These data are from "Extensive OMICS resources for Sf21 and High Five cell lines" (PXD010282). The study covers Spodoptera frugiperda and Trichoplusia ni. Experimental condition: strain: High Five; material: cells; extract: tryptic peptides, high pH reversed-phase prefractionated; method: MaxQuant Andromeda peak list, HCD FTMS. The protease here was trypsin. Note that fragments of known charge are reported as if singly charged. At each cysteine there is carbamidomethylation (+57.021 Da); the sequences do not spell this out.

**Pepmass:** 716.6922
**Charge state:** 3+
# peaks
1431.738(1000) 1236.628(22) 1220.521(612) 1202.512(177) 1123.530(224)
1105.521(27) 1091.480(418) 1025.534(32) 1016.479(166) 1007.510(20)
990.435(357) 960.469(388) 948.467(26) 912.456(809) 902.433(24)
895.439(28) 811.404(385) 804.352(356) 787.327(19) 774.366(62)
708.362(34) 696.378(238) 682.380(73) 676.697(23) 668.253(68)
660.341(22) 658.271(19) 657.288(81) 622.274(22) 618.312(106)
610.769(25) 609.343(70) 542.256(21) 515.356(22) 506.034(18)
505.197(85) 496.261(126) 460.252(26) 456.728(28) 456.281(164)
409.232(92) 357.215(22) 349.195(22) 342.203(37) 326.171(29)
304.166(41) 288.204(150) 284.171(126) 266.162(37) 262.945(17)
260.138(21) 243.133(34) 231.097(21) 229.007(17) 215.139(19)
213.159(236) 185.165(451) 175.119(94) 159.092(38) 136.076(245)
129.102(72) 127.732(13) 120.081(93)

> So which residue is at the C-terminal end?
Arginine, written R.

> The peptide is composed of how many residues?
Number of residues: 18.

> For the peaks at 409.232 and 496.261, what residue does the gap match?
The gap equals 87.029 and corresponds to serine (S), which has a residue mass of 87.032.

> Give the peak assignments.
y1 = 175.119, y3 = 409.232, y4 = 496.261, y5 = 609.343, y6 = 696.378, y7 = 811.404, y8 = 912.456, y8^2+ = 456.728, y9 = 1025.534, b3 = 357.215, b4 = 456.281, b6 = 682.380, b8 = 960.469, b9 = 1123.530, b10 = 1236.628, y8-NH3 = 895.439, y9-H2O = 1007.510, b9-H2O = 1105.521, b11-H2O^2+ = 660.341, EVP internal = 326.171, PEYDY internal = 668.253, immonium Y = 136.076

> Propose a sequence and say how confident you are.
KVEVPEYDYITN[Deamidated]SISPHR [99%]

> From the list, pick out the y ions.
y1, y3, y4, y5, y6, y7, y8 and y9.

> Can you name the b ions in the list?
b3, b4, b6, b8, b9 and b10.

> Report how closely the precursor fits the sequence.
The theoretical value, m/z 716.6918, yields a relative error of +0.6 ppm.